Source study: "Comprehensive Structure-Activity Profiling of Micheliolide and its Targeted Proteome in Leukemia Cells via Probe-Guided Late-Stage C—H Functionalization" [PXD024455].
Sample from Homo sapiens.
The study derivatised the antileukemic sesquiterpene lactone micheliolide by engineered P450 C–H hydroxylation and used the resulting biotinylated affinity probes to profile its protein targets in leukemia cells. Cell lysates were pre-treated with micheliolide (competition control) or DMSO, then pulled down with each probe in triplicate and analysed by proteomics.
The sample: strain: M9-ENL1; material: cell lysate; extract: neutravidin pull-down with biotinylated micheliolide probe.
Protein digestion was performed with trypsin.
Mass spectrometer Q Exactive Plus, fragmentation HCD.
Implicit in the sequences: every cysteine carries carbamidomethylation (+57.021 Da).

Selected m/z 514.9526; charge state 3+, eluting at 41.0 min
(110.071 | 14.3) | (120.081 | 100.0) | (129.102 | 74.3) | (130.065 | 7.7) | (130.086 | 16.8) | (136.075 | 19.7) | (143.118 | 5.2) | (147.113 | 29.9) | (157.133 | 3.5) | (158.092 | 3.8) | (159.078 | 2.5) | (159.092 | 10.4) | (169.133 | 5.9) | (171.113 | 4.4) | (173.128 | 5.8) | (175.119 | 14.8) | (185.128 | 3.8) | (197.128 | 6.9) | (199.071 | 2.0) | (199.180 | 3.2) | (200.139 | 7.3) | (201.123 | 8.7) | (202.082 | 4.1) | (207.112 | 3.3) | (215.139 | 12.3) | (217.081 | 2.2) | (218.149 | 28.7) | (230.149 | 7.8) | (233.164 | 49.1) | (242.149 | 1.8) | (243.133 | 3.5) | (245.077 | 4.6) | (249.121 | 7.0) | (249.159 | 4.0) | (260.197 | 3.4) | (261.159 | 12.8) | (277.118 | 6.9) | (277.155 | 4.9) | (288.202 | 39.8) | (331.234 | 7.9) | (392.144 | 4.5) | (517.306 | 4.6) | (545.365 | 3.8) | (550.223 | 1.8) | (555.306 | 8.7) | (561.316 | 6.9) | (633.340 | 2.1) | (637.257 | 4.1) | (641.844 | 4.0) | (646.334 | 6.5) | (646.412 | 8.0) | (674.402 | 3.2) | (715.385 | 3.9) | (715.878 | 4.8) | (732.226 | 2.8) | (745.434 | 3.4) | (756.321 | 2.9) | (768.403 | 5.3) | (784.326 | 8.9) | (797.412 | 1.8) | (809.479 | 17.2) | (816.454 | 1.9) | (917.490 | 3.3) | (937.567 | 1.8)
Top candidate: LFEDTKYTTLIAK [0.99]
Theoretical neutral mass: 1541.8341 Da | Precursor error: +1.2 ppm | Explained intensity: 68% | Backbone bonds with an ion: 9 of 12 | From protein: Testin (TES, Q9UGI8) | Residues: 66-78 | Protein's organism: Homo sapiens | Precursor neutral mass: 1541.836 Da | Order not fixed by the main ion series: E3-T5, T9-L10
Fragment ions: 120.081 -> immonium F, 129.102 -> y1-H2O, 233.164 -> a2, 147.113 -> y1, 218.149 -> y2, 136.075 -> immonium Y, 809.479 -> y7, 130.086 -> y1-NH3, 261.159 -> b2, 215.139 -> int TL, 201.123 -> y2-NH3, 646.412 -> y6, 331.234 -> y3, 230.149 -> int TK, 200.139 -> y2-H2O, 249.121 -> int FE-CO, 197.128 -> int TL-H2O, 277.118 -> int FE, 245.077 -> int ED, 392.144 -> int FED, 641.844 -> y11 2+, 715.385 -> y12 2+, 185.128 -> int IA, 545.365 -> y5, 157.133 -> int IA-CO, 217.081 -> int DT, 633.340 -> y11-NH3 2+, 199.071 -> int DT-H2O, 937.567 -> y8